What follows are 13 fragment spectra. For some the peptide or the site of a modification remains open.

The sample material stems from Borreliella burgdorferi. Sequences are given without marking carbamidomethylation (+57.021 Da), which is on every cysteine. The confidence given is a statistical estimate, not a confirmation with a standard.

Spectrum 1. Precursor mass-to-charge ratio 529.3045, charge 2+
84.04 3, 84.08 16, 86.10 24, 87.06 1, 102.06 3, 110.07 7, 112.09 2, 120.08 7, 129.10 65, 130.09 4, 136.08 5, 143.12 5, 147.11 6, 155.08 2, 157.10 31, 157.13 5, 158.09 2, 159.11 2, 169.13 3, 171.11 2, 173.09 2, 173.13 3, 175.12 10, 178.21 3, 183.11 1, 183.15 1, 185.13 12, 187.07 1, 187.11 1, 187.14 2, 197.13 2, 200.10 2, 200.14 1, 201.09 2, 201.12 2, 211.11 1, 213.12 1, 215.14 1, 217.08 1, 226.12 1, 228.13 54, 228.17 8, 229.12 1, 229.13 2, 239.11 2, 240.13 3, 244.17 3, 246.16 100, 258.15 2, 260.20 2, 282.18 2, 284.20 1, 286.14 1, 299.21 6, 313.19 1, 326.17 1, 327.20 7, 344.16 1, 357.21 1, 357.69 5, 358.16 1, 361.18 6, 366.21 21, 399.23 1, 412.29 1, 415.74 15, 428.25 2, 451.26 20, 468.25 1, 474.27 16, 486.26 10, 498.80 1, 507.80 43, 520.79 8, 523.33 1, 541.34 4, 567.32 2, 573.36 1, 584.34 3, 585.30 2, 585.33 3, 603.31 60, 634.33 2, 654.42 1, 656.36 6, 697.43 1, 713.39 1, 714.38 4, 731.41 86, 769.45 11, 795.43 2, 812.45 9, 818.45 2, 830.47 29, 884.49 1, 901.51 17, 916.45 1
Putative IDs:
1) [Acetyl]-LAVKELDAR selected as M+1	0.90
Fragment matches: immonium E-H2O = 84.04, immonium K-NH3 = 84.08, immonium L/I = 86.10, immonium E = 102.06, immonium R-NH3 = 112.09, internal AV-CO = 143.12, y1-NH3 = 158.09, internal AV = 171.11, y1 = 175.12, internal DA = 187.07, internal LD-CO = 201.12, internal VK = 228.17, internal LD = 229.12, y2-NH3 = 229.13, internal KE-H2O = 240.13, y2 = 246.16, internal KE = 258.15, internal AVK = 299.21, y3-NH3 = 344.16, internal VKE = 357.21, y6-NH3(2+) = 357.69, internal ELD = 358.16, y3 = 361.18, y6(2+) = 366.21, y7(2+) = 415.74, internal AVKE = 428.25, y8(2+) = 451.26, y4 = 474.27, internal KELD = 486.26, y5-H2O = 585.30, y5 = 603.31, y6-H2O = 713.39, y6-NH3 = 714.38, y6 = 731.41, y7 = 830.47, y8-NH3 = 884.49, y8 = 901.51

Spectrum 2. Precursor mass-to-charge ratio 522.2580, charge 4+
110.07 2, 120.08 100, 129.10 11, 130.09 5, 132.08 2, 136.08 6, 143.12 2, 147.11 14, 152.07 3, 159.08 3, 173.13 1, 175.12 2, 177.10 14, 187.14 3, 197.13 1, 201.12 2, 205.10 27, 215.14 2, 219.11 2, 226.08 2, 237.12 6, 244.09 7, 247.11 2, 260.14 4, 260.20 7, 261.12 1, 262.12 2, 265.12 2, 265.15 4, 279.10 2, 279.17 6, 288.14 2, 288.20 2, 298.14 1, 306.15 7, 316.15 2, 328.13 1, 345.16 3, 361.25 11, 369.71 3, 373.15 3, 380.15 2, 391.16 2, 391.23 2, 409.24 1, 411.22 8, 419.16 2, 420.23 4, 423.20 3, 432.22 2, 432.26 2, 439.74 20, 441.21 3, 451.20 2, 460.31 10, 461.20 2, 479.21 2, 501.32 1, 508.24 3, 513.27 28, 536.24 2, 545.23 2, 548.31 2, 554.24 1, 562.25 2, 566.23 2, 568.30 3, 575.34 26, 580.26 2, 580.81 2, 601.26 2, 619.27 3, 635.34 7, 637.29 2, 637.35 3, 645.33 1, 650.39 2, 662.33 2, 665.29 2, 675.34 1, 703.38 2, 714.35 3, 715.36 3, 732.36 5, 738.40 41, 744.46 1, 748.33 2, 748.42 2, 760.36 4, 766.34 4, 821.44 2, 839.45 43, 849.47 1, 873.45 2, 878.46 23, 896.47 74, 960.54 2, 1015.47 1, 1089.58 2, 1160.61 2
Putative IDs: not identified

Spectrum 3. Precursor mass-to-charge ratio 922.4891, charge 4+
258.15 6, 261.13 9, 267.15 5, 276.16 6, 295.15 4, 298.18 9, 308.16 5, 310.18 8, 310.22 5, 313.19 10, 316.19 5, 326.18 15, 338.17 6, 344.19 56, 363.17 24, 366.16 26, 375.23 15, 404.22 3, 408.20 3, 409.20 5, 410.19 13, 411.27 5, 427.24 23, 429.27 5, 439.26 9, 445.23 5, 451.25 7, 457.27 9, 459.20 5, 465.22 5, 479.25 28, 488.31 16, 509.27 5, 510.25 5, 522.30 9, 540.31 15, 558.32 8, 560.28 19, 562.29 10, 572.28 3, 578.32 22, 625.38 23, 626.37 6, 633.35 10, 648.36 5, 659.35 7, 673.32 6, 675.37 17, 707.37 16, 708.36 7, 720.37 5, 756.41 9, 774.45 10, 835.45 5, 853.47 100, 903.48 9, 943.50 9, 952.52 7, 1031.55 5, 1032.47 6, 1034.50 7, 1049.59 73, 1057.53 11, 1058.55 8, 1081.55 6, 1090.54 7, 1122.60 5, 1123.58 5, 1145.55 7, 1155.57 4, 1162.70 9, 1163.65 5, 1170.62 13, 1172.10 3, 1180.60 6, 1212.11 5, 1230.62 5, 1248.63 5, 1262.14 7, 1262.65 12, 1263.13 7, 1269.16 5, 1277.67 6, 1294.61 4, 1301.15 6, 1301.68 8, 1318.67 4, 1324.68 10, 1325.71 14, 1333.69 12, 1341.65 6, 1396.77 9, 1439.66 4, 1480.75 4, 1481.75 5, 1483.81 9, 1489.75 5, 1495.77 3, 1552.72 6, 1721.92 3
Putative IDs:
1) TLEITLTSPKPYFPDM[Oxidation]LTHSAYIPVPMHIVEK selected as M+2	0.99
Fragment matches: y2-H2O = 258.15, internal PY = 261.13, y2 = 276.16, internal IPV = 310.22, y5(2+) = 313.19, a3 = 316.19, b3-H2O = 326.18, b3 = 344.19, internal PMH = 366.16, y3 = 375.23, internal PYF = 408.20, y7(2+) = 427.24, a4 = 429.27, b4-H2O = 439.26, b4 = 457.27, internal HSAY = 459.20, internal PMHI = 479.25, y4 = 488.31, b5-H2O = 540.31, b5 = 558.32, internal PVPMH = 562.29, internal PMHIV = 578.32, y5 = 625.38, y5 isotope = 626.37, internal PKPYF = 633.35, internal PVPMHI = 675.37, internal PMHIVE = 707.37, internal PMHIVE isotope = 708.36, y6 = 756.41, y7-H2O = 835.45, y7 = 853.47, y8 = 952.52, y9 = 1049.59, y10 = 1162.70, b21-NH3(2+) = 1172.10, b21(2+) = 1180.60, b22(2+) = 1262.14, b22(2+) isotope = 1262.65, b22(2+) 2nd isotope = 1263.13, y22-CH4SO(2+) = 1269.16, y22(2+) = 1301.15, b23(2+) = 1318.67, y11 = 1325.71, y12 = 1396.77, y13 = 1483.81, y15 = 1721.92

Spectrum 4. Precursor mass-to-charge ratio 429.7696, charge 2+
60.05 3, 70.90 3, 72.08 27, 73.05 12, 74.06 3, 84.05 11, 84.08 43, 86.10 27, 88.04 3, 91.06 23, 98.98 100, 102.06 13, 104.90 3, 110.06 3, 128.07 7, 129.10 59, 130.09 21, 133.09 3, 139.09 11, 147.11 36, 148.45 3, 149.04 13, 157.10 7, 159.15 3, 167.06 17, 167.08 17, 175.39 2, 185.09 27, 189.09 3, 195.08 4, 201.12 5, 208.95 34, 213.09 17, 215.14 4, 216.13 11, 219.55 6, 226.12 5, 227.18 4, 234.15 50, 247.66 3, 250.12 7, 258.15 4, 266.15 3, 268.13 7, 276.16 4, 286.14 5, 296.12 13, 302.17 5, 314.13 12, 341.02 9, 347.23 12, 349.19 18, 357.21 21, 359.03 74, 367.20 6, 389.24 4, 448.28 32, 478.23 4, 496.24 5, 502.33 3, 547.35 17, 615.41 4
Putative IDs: no confident match

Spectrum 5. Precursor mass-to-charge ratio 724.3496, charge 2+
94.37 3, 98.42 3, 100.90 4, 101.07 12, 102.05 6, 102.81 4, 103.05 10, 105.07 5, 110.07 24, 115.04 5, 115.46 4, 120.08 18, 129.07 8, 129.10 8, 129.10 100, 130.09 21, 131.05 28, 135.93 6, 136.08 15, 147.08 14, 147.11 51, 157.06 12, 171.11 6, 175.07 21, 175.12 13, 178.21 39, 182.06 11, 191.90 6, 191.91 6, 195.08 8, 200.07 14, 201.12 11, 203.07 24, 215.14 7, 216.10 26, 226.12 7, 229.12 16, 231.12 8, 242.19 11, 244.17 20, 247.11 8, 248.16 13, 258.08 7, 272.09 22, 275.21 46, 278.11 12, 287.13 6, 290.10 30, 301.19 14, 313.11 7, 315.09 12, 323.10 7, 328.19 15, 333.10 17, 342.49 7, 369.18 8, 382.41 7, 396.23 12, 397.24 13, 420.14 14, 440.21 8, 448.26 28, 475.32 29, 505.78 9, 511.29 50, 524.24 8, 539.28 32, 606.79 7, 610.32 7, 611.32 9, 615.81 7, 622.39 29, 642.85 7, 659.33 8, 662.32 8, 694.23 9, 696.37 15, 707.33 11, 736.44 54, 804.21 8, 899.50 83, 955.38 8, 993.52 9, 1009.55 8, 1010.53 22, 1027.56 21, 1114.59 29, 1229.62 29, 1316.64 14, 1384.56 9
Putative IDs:
1) [Acetyl]-SSDSQYNFSLKK selected as M+2	0.99
Fragment matches: immonium Q = 101.07, a1 = 102.05, immonium F = 120.08, y1-H2O = 129.10, y1-NH3 = 130.09, immonium Y = 136.08, y1 = 147.11, internal SDS-H2O = 272.09, y2 = 275.21, internal SDS = 290.10, y4 = 475.32, y5 = 622.39, y6 = 736.44, y7 = 899.50, y8-H2O = 1009.55, y8-NH3 = 1010.53, y8 = 1027.56, y9 = 1114.59, y10 = 1229.62, y11 = 1316.64

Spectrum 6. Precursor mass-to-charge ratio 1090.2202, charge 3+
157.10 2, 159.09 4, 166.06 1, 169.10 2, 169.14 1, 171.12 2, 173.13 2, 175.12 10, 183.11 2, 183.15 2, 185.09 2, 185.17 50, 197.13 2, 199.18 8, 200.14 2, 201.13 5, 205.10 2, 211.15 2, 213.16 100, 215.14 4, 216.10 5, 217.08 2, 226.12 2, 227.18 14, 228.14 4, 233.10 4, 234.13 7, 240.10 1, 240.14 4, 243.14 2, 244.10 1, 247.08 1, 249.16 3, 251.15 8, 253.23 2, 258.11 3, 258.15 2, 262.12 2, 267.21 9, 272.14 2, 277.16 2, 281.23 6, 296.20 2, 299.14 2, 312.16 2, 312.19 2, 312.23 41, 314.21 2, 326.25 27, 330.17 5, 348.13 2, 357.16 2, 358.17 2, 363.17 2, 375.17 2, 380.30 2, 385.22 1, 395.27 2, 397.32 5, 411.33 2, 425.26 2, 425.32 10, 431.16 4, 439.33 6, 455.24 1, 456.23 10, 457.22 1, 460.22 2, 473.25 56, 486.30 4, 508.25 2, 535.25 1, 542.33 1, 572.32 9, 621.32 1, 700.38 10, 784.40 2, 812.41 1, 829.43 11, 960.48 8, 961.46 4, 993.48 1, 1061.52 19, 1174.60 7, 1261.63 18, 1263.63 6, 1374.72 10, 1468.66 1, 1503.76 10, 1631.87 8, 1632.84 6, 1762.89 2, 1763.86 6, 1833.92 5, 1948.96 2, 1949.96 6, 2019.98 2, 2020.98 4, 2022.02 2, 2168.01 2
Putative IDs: none found

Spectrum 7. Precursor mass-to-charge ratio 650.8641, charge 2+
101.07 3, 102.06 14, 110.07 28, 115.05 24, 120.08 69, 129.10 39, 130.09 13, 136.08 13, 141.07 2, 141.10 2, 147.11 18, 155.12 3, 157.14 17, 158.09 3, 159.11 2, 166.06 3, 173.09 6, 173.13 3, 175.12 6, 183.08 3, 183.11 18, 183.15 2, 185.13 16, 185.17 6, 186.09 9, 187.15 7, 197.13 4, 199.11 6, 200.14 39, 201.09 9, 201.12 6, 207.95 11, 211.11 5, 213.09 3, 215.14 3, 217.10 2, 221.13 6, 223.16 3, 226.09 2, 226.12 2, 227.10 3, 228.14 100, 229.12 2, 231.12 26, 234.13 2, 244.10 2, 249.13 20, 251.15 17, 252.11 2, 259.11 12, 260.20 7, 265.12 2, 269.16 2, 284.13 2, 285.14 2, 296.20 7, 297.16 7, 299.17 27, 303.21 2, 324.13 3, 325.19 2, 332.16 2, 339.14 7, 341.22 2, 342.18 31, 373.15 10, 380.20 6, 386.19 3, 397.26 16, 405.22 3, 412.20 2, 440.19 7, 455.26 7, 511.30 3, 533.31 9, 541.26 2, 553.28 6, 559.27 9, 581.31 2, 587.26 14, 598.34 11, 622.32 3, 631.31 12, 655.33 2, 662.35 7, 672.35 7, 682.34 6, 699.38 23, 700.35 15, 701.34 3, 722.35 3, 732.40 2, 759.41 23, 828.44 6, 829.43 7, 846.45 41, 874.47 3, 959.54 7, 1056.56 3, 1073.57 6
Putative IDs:
1) [Acetyl]-ALNIFTSNHLK selected as M+1	0.75
2) [Acetyl]-ALN[Deamidated]IFTSNHLK	0.25
The 1 Da shift has two readings: isotope or deamidation.
Fragment matches, assuming the first: immonium H = 110.07, immonium F = 120.08, y1-H2O = 129.10, y1-NH3 = 130.09, y1 = 147.11, y2 = 260.20, internal SNH = 339.14, internal LNI = 341.22, y3 = 397.26, internal TSNH = 440.19, y4 = 511.30, y5-NH3 = 581.31, y5 = 598.34, y6 = 699.38, y7-H2O = 828.44, y7-NH3 = 829.43, y7 = 846.45, y8 = 959.54, y9-NH3 = 1056.56, y9 = 1073.57

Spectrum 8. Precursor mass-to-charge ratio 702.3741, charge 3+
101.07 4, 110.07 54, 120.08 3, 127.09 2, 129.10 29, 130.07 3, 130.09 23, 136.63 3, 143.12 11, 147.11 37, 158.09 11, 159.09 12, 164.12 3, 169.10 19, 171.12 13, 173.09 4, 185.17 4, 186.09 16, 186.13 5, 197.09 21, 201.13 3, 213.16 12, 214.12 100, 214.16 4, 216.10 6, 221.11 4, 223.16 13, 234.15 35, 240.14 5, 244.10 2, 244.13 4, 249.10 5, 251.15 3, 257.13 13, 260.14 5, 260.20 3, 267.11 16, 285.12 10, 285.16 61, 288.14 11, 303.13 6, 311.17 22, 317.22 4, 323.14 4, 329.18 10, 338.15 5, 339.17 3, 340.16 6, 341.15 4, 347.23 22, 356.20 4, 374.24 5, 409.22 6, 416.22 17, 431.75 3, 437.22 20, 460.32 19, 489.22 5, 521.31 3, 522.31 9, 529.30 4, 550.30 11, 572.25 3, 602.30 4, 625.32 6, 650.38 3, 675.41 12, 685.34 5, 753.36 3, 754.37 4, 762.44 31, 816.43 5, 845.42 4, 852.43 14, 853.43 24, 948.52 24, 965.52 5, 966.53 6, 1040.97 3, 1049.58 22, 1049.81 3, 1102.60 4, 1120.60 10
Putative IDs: no reliable match

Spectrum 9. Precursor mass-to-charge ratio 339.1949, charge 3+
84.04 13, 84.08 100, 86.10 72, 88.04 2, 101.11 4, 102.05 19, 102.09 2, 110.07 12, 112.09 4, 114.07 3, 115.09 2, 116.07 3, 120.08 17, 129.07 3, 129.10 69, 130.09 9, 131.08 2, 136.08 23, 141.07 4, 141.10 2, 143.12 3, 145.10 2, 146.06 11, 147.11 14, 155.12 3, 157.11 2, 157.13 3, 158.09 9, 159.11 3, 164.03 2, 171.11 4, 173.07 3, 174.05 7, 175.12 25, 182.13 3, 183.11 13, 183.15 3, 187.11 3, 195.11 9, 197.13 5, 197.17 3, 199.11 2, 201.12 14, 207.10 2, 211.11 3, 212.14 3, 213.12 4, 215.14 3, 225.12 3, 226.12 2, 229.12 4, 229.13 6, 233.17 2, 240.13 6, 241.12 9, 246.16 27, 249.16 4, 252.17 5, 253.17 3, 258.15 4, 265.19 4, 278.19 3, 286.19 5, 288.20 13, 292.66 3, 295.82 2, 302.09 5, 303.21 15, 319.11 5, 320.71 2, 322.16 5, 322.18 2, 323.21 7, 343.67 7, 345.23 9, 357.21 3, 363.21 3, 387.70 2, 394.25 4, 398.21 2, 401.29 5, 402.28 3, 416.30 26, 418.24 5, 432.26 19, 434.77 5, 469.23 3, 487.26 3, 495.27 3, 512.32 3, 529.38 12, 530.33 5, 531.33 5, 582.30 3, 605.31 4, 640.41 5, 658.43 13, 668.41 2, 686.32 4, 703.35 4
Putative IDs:
1) N[Deamidated]LEEIKIR	0.90
Fragment matches: immonium E-H2O = 84.04, immonium K-NH3 = 84.08, immonium L/I = 86.10, a1 = 88.04, immonium K = 101.11, immonium E = 102.05, immonium R-NH3 = 112.09, y1-H2O = 157.11, y1-NH3 = 158.09, y1 = 175.12, a2 = 201.12, b2-H2O = 211.11, b2 = 229.12, y4(2+) = 265.19, y2 = 288.20, y5-H2O(2+) = 320.71, y3 = 416.30, y4 = 529.38, y5-H2O = 640.41, y5 = 658.43

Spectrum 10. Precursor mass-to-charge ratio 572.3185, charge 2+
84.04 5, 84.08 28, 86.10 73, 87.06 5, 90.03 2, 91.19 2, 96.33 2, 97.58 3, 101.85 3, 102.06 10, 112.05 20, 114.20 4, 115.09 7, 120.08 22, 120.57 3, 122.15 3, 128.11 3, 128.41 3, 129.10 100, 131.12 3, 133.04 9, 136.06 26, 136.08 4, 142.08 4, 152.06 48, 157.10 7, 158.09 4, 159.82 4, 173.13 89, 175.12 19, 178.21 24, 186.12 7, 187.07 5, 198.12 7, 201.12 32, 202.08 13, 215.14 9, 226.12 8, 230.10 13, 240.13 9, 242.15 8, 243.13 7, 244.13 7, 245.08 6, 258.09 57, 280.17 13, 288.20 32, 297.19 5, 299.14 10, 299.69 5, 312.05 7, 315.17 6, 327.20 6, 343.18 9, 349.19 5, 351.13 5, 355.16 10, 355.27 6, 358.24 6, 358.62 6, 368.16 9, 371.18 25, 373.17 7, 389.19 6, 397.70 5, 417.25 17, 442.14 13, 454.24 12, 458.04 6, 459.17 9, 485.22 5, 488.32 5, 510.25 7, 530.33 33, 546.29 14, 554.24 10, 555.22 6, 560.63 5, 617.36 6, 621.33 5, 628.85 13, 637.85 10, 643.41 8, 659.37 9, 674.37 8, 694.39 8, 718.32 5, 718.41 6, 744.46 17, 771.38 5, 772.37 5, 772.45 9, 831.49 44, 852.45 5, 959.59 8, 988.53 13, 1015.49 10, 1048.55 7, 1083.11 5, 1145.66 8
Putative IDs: no reliable match

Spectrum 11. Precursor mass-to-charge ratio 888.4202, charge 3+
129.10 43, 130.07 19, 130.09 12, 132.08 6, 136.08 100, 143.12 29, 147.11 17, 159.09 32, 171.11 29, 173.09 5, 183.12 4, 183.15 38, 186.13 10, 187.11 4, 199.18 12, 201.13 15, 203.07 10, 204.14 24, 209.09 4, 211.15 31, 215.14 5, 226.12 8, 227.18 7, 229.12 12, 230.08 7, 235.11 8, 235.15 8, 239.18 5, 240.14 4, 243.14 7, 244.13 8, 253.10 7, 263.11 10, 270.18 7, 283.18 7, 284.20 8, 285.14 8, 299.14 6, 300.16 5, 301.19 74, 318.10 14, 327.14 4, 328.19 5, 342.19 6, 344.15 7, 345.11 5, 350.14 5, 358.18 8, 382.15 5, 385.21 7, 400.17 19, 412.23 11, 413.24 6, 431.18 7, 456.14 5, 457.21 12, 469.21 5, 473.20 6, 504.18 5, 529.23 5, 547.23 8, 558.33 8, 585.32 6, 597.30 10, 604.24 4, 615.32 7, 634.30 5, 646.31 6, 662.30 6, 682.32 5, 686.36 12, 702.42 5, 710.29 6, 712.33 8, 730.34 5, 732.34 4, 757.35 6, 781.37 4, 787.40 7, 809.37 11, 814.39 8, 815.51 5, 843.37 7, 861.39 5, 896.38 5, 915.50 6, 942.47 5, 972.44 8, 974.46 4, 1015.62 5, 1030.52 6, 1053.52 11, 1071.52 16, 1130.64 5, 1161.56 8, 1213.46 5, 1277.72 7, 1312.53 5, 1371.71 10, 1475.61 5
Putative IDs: unidentified

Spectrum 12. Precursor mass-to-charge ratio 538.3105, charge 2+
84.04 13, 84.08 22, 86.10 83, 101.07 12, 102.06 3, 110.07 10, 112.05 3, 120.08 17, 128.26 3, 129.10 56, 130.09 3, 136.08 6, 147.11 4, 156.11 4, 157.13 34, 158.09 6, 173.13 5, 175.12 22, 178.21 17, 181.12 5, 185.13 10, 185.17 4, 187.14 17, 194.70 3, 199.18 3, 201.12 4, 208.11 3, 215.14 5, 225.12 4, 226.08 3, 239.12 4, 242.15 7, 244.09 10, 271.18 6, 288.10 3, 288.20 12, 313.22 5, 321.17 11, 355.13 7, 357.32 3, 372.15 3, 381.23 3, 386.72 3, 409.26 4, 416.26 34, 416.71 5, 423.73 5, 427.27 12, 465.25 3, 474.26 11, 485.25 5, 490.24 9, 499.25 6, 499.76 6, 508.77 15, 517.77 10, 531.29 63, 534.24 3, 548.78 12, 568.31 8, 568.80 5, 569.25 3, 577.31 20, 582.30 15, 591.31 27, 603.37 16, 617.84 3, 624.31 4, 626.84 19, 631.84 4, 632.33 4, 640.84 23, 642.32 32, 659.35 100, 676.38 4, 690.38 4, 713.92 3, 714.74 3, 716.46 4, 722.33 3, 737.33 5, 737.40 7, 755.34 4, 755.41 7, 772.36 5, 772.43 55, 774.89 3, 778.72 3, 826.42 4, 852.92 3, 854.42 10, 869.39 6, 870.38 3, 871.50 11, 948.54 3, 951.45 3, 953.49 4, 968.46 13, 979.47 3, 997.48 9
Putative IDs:
1) FRIQQ[Deamidated]NLR	0.55
2) FRIQQN[Deamidated]LR	0.35
The peaks do not settle the modification site.
Fragment matches, assuming the first: immonium Q-NH3 = 84.04, immonium L/I = 86.10, immonium Q = 101.07, immonium F = 120.08, y1-NH3 = 158.09, y1 = 175.12, y2-NH3 = 271.18, y2 = 288.20, internal QQ[Deamidated]N = 372.15, y6(2+) = 386.72, y4 = 531.29, y5-NH3 = 642.32, y5 = 659.35, y6-NH3 = 755.41, y6 = 772.43

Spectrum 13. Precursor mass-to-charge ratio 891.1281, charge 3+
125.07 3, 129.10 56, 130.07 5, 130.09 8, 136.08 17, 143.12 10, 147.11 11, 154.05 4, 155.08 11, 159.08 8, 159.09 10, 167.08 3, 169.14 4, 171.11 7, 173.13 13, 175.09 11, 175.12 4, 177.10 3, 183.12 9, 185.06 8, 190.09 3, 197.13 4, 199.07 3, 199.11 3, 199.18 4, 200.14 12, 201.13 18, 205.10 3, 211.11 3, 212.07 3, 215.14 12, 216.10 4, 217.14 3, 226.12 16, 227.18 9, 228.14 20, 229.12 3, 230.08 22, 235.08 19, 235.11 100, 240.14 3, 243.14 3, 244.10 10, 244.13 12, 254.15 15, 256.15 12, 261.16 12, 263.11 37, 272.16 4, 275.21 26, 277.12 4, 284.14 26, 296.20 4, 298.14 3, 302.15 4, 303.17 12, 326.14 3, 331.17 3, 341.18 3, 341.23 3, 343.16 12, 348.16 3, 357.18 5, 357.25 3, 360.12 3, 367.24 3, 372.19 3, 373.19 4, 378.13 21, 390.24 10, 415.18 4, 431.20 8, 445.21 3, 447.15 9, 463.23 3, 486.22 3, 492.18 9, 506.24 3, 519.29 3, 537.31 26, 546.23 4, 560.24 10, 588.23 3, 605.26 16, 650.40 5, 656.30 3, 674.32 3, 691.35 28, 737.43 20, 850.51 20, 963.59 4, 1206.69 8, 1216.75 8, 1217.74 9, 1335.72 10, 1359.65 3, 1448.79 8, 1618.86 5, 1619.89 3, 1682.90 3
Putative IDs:
1) DFDNLLTGISM[Oxidation]IENEILSIFDKK	0.99
Fragment matches: y1-H2O = 129.10, y1-NH3 = 130.09, y1 = 147.11, a2 = 235.11, internal LTG-H2O = 254.15, b2 = 263.11, internal LTG = 272.16, y2 = 275.21, internal NLL = 341.23, internal DNL = 343.16, internal ISM[Oxidation] = 348.16, internal IEN = 357.18, b3-H2O = 360.12, b3 = 378.13, y3 = 390.24, internal SIFD = 463.23, internal IENE = 486.22, b4 = 492.18, y4-H2O = 519.29, y4 = 537.31, b5-NH3 = 588.23, b5 = 605.26, y6 = 737.43, y7 = 850.51, y8 = 963.59, y10 = 1206.69, y14 = 1682.90